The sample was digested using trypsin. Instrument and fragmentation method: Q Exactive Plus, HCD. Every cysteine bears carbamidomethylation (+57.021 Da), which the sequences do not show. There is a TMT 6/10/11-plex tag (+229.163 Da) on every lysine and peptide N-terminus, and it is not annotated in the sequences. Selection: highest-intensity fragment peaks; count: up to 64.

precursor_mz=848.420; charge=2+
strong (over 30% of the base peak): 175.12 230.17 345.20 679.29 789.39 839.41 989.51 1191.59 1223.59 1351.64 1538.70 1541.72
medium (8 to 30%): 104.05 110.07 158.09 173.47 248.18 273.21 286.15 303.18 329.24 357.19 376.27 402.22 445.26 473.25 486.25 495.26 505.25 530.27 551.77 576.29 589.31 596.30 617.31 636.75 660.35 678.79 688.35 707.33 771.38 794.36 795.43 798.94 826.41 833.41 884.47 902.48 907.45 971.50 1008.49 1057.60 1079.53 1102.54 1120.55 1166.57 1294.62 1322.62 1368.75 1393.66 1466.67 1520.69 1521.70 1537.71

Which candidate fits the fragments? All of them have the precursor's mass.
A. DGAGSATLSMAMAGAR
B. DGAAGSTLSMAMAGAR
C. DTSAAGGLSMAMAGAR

The answer is A. Series b and y, matched ions: 26 for A, 23 for B and 17 for C.

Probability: 0.99
Ions assigned:
104.05: immonium M
158.09: y1-NH3+
175.12: y1+
230.17: tag ion
286.15: y3-NH3+
303.18: y3+
345.20: b1+
357.19: y4-NH3+
402.22: b2+
445.26: a3+
473.25: b3+
505.25: y5+
530.27: b4+
576.29: y6+
589.31: a5+
617.31: b5+
660.35: a6+
688.35: b6+
707.33: y7+
771.38: b7-H2O+
789.39: b7+
794.36: y8+
839.41: parent-H2O++
884.47: b8-H2O+
902.48: b8+
907.45: y9+
971.50: b9-H2O+
989.51: b9+
1008.49: y10+
1079.53: y11+
1102.54: b10-H2O+
1120.55: b10+
1166.57: y12+
1191.59: b11+
1223.59: y13+
1294.62: y14+
1322.62: b12+
1351.64: y15+
1393.66: b13+